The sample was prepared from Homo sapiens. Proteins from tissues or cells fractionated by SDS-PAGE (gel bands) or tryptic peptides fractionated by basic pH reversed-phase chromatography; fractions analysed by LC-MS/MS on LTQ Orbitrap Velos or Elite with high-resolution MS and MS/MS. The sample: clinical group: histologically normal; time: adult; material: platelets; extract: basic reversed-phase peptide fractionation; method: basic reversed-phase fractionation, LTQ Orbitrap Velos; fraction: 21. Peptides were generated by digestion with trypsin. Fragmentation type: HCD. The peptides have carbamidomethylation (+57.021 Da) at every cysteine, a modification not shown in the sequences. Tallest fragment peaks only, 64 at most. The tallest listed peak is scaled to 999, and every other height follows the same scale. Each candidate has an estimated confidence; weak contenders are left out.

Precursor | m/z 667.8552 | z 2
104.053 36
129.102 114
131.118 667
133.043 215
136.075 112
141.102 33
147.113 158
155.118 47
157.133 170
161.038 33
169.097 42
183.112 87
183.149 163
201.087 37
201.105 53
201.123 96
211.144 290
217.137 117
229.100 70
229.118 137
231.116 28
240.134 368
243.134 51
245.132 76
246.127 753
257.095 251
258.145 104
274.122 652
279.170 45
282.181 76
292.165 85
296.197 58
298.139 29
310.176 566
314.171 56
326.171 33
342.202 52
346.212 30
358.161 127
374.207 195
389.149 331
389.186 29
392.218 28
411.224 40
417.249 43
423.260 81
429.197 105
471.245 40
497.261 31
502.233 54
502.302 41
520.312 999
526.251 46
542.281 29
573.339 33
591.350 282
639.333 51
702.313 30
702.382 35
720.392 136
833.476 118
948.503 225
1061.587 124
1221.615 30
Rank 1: ICLDLQ[Deamidated]APLYK
Reliability: secure
Modifications: deamidation on Q6
Calculated monoisotopic mass: 1333.6952 Da
Cleavages seen: 10 of 10
Species: Homo sapiens
Observed mass: 1333.696 Da
Order not shown by the fragments: none
Annotation: 129.102 is y1-H2O; 133.043 is imm(C(cam)); 136.075 is imm(Y); 141.102 is internal AP-CO; 147.113 is y1; 169.097 is internal AP; 183.149 is internal PL-CO; 201.087 is internal Q[Deamidated]A; 201.123 is internal LD-CO; 211.144 is internal PL; 229.118 is internal LD; 243.134 is internal LQ[Deamidated]; 246.127 is a2; 274.122 is b2; 282.181 is internal APL; 292.165 is y2-H2O; 298.139 is internal Q[Deamidated]AP; 310.176 is y2; 314.171 is internal LQ[Deamidated]A; 342.202 is internal LDL; 358.161 is internal DLQ[Deamidated]; 374.207 is internal PLY; 389.149 is internal CLD; 411.224 is internal LQ[Deamidated]AP; 423.260 is y3; 429.197 is internal DLQ[Deamidated]A; 471.245 is internal LDLQ[Deamidated]; 502.233 is b4; 502.302 is y4-H2O; 520.312 is y4; 591.350 is y5; 720.392 is y6; 833.476 is y7; 948.503 is y8; 1061.587 is y9; 1221.615 is y10